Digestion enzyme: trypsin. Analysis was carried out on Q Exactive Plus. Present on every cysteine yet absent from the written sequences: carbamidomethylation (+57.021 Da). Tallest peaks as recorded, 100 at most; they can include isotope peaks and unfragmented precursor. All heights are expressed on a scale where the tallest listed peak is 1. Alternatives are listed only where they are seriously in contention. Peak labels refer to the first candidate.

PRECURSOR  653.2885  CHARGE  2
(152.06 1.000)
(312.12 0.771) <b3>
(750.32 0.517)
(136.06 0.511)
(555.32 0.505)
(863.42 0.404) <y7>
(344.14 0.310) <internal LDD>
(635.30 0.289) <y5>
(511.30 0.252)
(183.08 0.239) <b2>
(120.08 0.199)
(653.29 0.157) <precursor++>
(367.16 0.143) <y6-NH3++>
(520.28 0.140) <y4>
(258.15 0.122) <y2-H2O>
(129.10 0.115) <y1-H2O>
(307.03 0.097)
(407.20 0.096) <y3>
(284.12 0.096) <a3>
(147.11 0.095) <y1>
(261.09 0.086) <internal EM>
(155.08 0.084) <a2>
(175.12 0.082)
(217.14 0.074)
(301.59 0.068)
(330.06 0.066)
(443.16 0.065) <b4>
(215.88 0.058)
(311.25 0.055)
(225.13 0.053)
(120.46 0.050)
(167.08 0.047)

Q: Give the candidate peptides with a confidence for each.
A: (pyro)-QAEMLDDLMEK, 0.99